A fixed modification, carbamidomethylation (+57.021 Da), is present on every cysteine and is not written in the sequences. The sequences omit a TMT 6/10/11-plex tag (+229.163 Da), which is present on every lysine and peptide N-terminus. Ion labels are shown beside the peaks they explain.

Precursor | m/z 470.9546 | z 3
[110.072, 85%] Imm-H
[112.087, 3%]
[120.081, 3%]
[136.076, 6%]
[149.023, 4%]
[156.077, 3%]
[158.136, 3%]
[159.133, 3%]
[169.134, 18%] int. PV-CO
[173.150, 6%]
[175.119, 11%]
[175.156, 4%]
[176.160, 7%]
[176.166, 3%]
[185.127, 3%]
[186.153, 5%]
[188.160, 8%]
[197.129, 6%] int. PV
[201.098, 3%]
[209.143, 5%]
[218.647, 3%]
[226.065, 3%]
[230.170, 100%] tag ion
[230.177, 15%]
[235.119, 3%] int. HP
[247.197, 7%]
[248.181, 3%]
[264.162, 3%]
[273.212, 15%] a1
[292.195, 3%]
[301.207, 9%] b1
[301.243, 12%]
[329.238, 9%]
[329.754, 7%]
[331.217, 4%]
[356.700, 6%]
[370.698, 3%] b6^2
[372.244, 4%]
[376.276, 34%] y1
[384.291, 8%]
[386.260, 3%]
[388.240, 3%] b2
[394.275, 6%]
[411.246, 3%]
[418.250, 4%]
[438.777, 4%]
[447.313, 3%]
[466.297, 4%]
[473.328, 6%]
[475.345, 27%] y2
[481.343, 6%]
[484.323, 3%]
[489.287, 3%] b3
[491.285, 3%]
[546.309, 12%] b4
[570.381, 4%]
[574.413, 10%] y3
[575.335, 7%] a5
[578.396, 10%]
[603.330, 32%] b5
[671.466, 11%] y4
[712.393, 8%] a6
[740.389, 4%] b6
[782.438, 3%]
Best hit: ASTGGHPVVK 0.99
PTMs: only the fixed ones
Chemical formula: C57[13C]8H109N15[15N]2O17
Calculated mass: 1409.8396 Da
Precursor error: +1.6 ppm
From protein: Nuclear factor of activated T-cells, cytoplasmic 3 (NFATC3, Q12968)
Protein's organism: Homo sapiens
Precursor neutral mass: 1409.842 Da

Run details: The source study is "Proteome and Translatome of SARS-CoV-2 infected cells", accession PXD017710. The sample was prepared from Homo sapiens. Sample conditions: run type: fraction series; material: cells; fraction: 7. The enzyme used for digestion was trypsin. Setup: Q Exactive HF, HCD.